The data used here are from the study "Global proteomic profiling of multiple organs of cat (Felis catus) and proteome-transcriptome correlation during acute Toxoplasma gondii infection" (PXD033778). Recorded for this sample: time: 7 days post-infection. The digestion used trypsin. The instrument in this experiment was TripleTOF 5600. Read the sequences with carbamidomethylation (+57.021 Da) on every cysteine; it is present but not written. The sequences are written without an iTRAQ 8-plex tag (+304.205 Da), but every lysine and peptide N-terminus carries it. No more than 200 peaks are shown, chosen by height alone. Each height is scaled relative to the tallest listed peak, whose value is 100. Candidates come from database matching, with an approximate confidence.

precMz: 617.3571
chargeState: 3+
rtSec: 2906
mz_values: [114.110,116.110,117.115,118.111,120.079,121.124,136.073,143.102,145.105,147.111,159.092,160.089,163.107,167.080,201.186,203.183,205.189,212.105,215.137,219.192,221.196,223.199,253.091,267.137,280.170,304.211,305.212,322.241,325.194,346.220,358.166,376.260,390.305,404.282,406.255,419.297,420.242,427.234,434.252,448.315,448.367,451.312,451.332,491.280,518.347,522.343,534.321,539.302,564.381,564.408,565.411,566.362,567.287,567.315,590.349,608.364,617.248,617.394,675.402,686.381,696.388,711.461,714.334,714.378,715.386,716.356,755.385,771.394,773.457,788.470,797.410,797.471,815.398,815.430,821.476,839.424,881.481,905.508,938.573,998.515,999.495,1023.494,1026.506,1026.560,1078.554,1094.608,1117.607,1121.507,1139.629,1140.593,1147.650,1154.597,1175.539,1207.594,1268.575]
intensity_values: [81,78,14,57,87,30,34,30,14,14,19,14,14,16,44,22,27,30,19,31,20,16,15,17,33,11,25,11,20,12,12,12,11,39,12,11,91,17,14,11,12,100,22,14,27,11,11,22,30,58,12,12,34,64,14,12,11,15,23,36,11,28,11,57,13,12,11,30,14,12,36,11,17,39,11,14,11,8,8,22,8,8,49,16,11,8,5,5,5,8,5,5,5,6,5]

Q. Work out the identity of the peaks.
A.
ion	m/z
y1 +K	451.312
y2 +L	564.408
y3 +F	711.461
b1 +D	420.242
b2 +F	567.315
b3 +F	714.378
b4 +T	815.430
b6 +PN	1026.506
b7 +L	1139.629
b4-18	797.410
a2	539.302
a3	686.381
tag ion	305.212
reporter ion	114.110
reporter ion	116.110
reporter ion	117.115
reporter ion	118.111
y2 13C	565.411
b3 13C	715.386

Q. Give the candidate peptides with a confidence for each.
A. DFFTPNLFLK (secure)

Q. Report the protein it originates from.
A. Tetraspanin (UPK1B, A0ABI7ZAT4), residues 141 to 150.

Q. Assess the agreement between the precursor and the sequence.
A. The calculated value is m/z 617.3606, and the resulting error is -5.6 ppm.

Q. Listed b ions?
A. b1, b2, b3, b4, b6 and b7.

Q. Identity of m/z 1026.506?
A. m/z 1026.506: b6, the first 6 residues (DFFTPN), charge 1+.